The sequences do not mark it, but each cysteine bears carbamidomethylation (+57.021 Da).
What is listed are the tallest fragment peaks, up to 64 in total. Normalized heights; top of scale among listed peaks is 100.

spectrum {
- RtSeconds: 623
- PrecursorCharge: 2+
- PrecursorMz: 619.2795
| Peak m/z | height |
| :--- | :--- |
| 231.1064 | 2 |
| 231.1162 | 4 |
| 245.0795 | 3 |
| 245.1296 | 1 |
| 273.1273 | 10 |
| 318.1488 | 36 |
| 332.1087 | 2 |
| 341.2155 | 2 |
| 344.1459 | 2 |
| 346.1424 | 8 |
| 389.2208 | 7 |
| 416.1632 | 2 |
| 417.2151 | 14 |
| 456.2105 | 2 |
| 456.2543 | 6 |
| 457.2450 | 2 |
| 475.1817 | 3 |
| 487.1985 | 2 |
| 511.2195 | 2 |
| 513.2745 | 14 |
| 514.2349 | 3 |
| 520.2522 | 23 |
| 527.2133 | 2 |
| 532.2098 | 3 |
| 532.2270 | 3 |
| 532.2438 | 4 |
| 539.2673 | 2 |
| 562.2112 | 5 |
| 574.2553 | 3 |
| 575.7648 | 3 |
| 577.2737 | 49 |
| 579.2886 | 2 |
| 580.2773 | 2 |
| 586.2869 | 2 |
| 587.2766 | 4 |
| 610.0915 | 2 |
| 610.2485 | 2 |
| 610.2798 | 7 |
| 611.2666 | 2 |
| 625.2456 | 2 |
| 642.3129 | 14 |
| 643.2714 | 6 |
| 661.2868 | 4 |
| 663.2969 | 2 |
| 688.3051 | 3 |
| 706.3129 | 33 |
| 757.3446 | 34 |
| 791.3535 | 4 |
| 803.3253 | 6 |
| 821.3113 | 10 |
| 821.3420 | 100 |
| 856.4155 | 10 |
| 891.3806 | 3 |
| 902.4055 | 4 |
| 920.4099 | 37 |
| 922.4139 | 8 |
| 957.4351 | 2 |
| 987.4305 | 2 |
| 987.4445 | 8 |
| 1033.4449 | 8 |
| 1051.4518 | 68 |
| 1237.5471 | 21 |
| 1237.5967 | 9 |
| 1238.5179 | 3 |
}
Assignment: SVMVDEGPTM[Oxidation]R
Certainty: 99%
Elemental formula: C49H84N14O19S2; Calculated mass: 1236.5479 Da; Precursor mass error: -2.8 ppm; Explained intensity: 81%; Cleavages seen: 7 of 10; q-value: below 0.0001; Source protein: Large ribosomal subunit protein uL22 (rplV, B2UMT4); Organism: Akkermansia muciniphila; Stretches of unproven order: P8-R11
Fragment annotation: y4 520.2522; y5 577.2737; y6 706.3129; y7 821.3420; y8 920.4099; y9 1051.4518; y10++ 575.7648; b3 318.1488; b4 417.2151; b5 532.2438; b6 661.2868; y4-CH4SO 456.2543; y5-CH4SO 513.2745; y6-H2O 688.3051; y7-CH4SO 757.3446; y7-H2O 803.3253; y8-CH4SO 856.4155; y8-H2O 902.4055; y9-H2O 1033.4449; b5-H2O 514.2349; b6-H2O 643.2714; a4 389.2208; parent-CH4SO++ 587.2766; parent-H2O++ 610.2798; parent 1237.5471; int. VM 231.1162; int. VDE 344.1459; int. MVD 346.1424; int. MVDE 475.1817

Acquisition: The sample derives from Akkermansia muciniphila ATCC BAA-835. Experimental condition: strain: ATCC BAA-835; treatment: monoculture; medium: BHI base medium; material: cell pellet; time: 24 h. Digestion of the proteins employed trypsin. Measurements were performed with timsTOF Pro as the instrument.